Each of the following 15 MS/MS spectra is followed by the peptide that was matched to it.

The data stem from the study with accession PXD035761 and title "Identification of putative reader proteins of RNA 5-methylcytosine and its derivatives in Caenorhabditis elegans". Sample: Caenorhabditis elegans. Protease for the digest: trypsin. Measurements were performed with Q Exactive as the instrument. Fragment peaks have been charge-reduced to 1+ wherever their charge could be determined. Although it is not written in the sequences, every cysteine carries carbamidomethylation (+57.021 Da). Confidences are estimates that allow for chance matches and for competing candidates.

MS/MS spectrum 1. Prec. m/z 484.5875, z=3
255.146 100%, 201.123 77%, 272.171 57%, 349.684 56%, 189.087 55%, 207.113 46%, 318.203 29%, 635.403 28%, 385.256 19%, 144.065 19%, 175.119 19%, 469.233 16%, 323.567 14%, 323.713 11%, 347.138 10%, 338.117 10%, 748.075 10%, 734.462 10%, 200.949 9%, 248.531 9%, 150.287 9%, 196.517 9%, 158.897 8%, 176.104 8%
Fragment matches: 175.12 = y1, 272.17 = y2, 385.26 = y3, 635.40 = y5, 318.20 = y5(2+), 734.46 = y6, 255.15 = y2-17, 189.09 = a2, 201.12 = int. SL
Possible identities:
1. DTDDSLAVHILPR	90%
Modifications: none
Explained intensity: 62%
Cleavages seen: 5 of 12
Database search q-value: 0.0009
Species: Caenorhabditis elegans
Order not shown by the fragments: D1-A7, H9-I10

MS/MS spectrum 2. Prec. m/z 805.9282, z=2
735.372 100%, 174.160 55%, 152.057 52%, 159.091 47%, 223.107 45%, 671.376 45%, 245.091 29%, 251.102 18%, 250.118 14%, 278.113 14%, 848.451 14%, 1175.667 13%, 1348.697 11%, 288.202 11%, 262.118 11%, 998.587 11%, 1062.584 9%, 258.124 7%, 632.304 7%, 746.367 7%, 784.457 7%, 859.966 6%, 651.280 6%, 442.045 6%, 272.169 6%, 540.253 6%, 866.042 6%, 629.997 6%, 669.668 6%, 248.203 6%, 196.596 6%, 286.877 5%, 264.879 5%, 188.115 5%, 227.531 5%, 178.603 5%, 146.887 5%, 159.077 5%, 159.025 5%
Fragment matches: 735.37 = y7, 848.45 = y8, 1062.58 = y10, 1175.67 = y11, 251.10 = b2, 784.46 = y8-64, 998.59 = y10-64, 632.30 = b6-18, 746.37 = b7-17, 223.11 = a2
Possible identities:
1. SYGQLTIIPSGM(ox)SLK	90%
Modifications: oxidation on M12
Explained intensity: 37%
Cleavages seen: 5 of 14
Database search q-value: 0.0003
Species: Caenorhabditis elegans
Order not shown by the fragments: S1-Y2, G3-Q4, T6-I7, P9-K15

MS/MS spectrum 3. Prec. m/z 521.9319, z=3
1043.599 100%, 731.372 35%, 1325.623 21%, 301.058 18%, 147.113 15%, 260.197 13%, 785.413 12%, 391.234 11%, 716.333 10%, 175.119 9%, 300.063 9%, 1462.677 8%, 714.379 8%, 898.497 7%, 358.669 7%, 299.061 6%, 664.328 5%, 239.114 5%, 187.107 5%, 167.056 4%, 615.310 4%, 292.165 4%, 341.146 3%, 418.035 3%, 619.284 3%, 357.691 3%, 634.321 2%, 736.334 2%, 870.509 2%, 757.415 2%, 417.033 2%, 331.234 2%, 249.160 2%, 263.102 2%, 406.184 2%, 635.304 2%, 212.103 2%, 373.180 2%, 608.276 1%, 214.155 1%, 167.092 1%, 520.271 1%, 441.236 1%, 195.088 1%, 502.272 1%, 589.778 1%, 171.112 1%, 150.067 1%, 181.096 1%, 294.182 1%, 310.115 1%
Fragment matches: 147.11 = y1, 294.18 = y2, 391.23 = y3, 520.27 = y4, 634.32 = y5, 731.37 = y6, 502.27 = y4-18
Possible identities:
1. GAYKPTTNPNEPFK	90%
Modifications: none
Explained intensity: 18%
Cleavages seen: 6 of 13
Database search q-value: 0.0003
Species: Caenorhabditis elegans
Order not shown by the fragments: G1-N8

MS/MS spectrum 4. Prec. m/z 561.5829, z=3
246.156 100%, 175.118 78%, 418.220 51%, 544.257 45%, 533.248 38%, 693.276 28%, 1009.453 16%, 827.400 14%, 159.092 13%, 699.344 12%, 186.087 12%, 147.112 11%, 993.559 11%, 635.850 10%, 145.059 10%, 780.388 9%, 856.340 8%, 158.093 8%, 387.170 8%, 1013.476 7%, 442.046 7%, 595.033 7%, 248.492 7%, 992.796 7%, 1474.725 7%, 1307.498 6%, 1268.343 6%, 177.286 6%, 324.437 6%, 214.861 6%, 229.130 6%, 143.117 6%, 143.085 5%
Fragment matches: 175.12 = y1, 418.22 = y3, 533.25 = y4, 693.28 = y5, 856.34 = y6, 699.34 = b7, 827.40 = b8, 158.09 = y1-17, 145.06 = a2, 159.09 = W immonium
Possible identities:
1. DGGIRAEQYCDGWR	90%
Modifications: only the fixed ones
Explained intensity: 46%
Cleavages seen: 6 of 13
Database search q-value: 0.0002
Order not shown by the fragments: D1-E7, G12-W13

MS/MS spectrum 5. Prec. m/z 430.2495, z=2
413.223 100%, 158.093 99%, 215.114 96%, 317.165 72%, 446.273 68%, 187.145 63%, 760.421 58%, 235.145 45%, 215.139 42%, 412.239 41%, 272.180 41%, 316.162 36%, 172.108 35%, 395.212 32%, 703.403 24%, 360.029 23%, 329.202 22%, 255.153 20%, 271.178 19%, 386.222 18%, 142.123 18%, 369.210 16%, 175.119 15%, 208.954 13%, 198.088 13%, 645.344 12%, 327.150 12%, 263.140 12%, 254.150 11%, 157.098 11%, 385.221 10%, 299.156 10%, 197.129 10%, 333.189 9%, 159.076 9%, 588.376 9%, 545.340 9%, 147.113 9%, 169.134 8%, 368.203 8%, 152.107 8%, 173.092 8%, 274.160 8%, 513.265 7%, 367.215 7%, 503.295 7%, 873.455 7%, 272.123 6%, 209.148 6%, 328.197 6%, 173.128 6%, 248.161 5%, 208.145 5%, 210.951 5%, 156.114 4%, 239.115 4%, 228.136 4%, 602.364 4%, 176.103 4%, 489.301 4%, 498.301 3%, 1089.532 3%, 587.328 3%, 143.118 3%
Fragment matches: 147.11 = y1, 248.16 = y2, 489.30 = y4, 588.38 = y5, 703.40 = y6, 760.42 = y7, 157.10 = b2, 272.12 = b3
Possible identities:
1. VGDVQLTK	90%
Modifications: none
Explained intensity: 10%
Cleavages seen: 6 of 7
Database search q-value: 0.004
Species: Caenorhabditis elegans
Order not shown by the fragments: Q5-L6

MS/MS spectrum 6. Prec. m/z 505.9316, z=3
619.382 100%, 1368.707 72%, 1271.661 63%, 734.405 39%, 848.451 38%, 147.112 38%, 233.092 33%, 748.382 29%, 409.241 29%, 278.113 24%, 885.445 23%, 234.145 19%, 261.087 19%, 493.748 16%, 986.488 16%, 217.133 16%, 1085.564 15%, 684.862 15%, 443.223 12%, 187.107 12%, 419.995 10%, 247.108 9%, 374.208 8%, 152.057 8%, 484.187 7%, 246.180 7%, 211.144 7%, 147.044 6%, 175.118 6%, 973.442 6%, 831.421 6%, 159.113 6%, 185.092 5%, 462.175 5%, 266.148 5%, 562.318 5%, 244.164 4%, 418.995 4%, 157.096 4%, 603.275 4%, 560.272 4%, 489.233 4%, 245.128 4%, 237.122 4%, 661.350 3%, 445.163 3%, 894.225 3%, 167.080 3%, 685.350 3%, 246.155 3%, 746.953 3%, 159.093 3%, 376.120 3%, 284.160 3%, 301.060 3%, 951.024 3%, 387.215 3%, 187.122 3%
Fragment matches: 147.11 = y1, 234.15 = y2, 562.32 = y5, 748.38 = y7, 885.45 = y8, 443.22 = y8(2+), 986.49 = y9, 493.75 = y9(2+), 1085.56 = y10, 1271.66 = y12, 1368.71 = y13, 684.86 = y13(2+), 245.13 = b2, 217.13 = a2, 157.10 = int. PS-28, 159.11 = int. SV-28, 167.08 = int. PS-18, 185.09 = int. PS, 187.11 = int. SV, 266.15 = int. PSV-18, 284.16 = int. PSV
Possible identities:
1. FPSVVTHGESLQSK	99%
Modifications: none
Explained intensity: 47%
Cleavages seen: 9 of 13
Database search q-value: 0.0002
Order not shown by the fragments: S3-V4, G8-E9, S10-Q12

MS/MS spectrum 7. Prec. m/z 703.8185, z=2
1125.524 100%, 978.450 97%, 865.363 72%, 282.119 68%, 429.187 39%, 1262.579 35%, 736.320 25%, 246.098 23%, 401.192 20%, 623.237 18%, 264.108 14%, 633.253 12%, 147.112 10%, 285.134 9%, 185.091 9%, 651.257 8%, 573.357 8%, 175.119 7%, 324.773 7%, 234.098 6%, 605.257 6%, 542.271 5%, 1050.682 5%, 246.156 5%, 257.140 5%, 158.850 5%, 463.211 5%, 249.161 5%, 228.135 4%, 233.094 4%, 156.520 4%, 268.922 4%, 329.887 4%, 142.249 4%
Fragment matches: 175.12 = y1, 463.21 = y3, 623.24 = y4, 736.32 = y5, 865.36 = y6, 978.45 = y7, 1125.52 = y8, 1262.58 = y9, 282.12 = b3, 429.19 = b4, 542.27 = b5, 264.11 = b3-18, 401.19 = a4, 257.14 = int. HF-28, 285.13 = int. HF
Possible identities:
1. GSHFIELCCQR	99%
Modifications: only the fixed ones
Explained intensity: 80%
Cleavages seen: 8 of 10
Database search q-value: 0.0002
Species: Caenorhabditis elegans
Order not shown by the fragments: G1-S2, C9-Q10

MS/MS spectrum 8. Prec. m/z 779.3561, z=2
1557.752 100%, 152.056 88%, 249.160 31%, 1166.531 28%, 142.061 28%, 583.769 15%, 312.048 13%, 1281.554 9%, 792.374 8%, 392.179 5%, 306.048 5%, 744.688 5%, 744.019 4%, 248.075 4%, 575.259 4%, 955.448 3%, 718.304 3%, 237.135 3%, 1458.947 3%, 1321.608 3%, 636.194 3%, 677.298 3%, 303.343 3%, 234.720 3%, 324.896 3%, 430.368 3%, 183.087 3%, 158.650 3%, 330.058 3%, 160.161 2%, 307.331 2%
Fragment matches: 792.37 = y7, 955.45 = y8, 1166.53 = y10, 583.77 = y10(2+), 1281.55 = y11, 392.18 = b3, 575.26 = y10-17(2+), 249.16 = a2
Possible identities:
1. YLDPNYSVNEESK	90%
Modifications: none
Explained intensity: 26%
Cleavages seen: 4 of 12
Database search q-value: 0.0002
Species: Caenorhabditis elegans
Order not shown by the fragments: Y1-L2, P4-N5, S7-K13

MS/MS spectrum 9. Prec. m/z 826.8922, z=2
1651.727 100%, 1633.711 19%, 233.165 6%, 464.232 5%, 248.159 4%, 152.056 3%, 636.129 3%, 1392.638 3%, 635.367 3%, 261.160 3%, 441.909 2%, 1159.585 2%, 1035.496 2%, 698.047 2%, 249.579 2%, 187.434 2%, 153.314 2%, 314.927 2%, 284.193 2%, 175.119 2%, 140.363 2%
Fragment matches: 248.16 = y2, 464.23 = y4, 1035.50 = y10, 1392.64 = y13, 261.16 = b2, 233.17 = a2
Possible identities:
1. LFNENNTEGAVSETK	90%
Modifications: none
Explained intensity: 14%
Cleavages seen: 4 of 14
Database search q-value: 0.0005
Order not shown by the fragments: L1-F2, N3-N5, N6-V11, S12-E13, T14-K15

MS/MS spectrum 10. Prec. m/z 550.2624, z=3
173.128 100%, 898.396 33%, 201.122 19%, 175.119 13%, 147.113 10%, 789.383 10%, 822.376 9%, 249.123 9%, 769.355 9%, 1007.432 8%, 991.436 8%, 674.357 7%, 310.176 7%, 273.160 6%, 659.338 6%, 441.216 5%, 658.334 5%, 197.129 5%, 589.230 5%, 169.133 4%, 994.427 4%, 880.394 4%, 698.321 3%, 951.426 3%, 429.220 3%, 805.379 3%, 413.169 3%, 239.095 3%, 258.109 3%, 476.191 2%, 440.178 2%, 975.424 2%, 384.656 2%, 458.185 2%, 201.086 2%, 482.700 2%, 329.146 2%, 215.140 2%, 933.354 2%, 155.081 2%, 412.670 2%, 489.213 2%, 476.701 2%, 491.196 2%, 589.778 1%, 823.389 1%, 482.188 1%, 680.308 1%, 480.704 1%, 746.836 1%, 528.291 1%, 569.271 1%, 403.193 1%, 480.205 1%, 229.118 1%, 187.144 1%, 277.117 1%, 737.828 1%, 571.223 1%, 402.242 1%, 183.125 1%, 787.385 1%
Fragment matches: 175.12 = y1, 273.16 = y4(2+), 674.36 = y5, 789.38 = y6, 991.44 = y8, 746.84 = y12(2+), 658.33 = b5, 975.42 = b8, 680.31 = b11(2+), 737.83 = b12(2+), 429.22 = y3-17, 528.29 = y4-17
Possible identities:
1. RCLLDSDDEVRDR	99%
Modifications: only the fixed ones
Explained intensity: 17%
Cleavages seen: 7 of 12
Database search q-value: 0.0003
Species: Caenorhabditis elegans
Order not shown by the fragments: C2-D5, S6-D7, V10-R11

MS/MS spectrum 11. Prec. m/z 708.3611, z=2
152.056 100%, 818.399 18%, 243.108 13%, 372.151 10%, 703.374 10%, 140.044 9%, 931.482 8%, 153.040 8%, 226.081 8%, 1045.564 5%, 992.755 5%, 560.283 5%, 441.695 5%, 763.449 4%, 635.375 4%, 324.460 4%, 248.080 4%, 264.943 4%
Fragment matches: 703.37 = y6, 818.40 = y7, 931.48 = y8, 243.11 = b2, 372.15 = b3, 226.08 = b2-17
Possible identities:
1. NQELIDGTLEQR	90%
Modifications: none
Explained intensity: 30%
Cleavages seen: 5 of 11
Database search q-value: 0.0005
Species: Caenorhabditis elegans
Order not shown by the fragments: N1-Q2, G7-R12

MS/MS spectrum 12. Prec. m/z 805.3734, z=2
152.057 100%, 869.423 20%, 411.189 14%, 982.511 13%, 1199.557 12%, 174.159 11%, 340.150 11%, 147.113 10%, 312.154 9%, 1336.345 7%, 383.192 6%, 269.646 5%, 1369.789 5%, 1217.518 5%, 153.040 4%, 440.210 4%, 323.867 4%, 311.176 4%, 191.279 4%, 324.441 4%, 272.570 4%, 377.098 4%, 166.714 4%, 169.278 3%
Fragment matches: 147.11 = y1, 869.42 = y7, 982.51 = y8, 1199.56 = y10, 340.15 = b3, 411.19 = b4, 312.15 = a3, 383.19 = a4
Possible identities:
1. (pyro)-QDIAGCLTETEVYK	90%
Modifications: cyclisation to pyroglutamate on the N-terminus
Explained intensity: 36%
Cleavages seen: 5 of 13
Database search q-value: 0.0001
Species: Caenorhabditis elegans
Order not shown by the fragments: Q1-I3, G5-C6, T8-Y13

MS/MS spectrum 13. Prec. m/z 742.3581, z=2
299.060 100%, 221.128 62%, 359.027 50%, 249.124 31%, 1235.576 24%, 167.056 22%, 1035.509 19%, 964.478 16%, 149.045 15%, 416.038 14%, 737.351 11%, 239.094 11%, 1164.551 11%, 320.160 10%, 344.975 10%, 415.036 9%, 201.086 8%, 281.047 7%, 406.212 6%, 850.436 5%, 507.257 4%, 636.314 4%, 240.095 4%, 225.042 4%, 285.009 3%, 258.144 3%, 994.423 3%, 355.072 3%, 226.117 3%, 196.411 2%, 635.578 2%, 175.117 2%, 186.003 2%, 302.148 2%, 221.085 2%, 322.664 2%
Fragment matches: 406.21 = y3, 507.26 = y4, 636.31 = y5, 737.35 = y6, 850.44 = y7, 964.48 = y8, 1035.51 = y9, 1164.55 = y10, 1235.58 = y11, 249.12 = b2, 320.16 = b3, 258.14 = y2-17, 302.15 = b3-18, 221.13 = a2, 201.09 = int. AE
Possible identities:
1. TFAEANLTETMQK	99%
Modifications: none
Explained intensity: 44%
Cleavages seen: 9 of 12
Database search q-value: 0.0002
Species: Caenorhabditis elegans
Order not shown by the fragments: T1-F2, M11-K13

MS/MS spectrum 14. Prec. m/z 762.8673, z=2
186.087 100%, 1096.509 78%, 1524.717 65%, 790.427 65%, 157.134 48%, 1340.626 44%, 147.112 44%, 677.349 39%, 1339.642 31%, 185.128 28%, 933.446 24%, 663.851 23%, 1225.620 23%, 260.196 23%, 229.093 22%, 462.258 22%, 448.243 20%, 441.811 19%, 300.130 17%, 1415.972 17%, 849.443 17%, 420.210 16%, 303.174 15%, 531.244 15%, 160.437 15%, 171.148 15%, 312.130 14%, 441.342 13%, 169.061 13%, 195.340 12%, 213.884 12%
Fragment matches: 147.11 = y1, 260.20 = y2, 462.26 = y4, 677.35 = y6, 790.43 = y7, 1225.62 = y11, 1339.64 = y12, 186.09 = b2, 300.13 = b3, 169.06 = b2-17, 1524.72 = parent
Possible identities:
1. GQNSGYQINTSDLK	99%
Modifications: none
Explained intensity: 49%
Cleavages seen: 7 of 13
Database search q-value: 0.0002
Species: Caenorhabditis elegans
Order not shown by the fragments: G1-Q2, S4-Q7, N9-T10, S11-D12

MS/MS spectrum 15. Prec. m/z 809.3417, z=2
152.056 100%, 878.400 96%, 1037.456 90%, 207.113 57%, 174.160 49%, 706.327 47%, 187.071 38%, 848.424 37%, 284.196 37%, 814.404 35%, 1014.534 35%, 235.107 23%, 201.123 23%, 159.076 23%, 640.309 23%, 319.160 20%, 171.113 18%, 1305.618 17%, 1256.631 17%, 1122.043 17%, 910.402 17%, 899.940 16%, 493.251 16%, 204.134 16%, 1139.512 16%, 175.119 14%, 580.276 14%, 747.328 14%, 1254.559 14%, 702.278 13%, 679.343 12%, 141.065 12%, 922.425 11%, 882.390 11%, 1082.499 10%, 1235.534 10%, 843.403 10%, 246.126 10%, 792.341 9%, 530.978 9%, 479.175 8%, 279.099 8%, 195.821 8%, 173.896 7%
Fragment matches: 175.12 = y1, 493.25 = y4, 640.31 = y5, 1082.50 = y9, 1139.51 = y10, 1254.56 = y11, 235.11 = b2, 479.18 = b4, 207.11 = a2
Possible identities:
1. SFEDGPEDTFGNFR	99%
Modifications: none
Explained intensity: 17%
Cleavages seen: 7 of 13
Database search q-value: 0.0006
Species: Caenorhabditis elegans
Order not shown by the fragments: S1-F2, P6-T9, G11-F13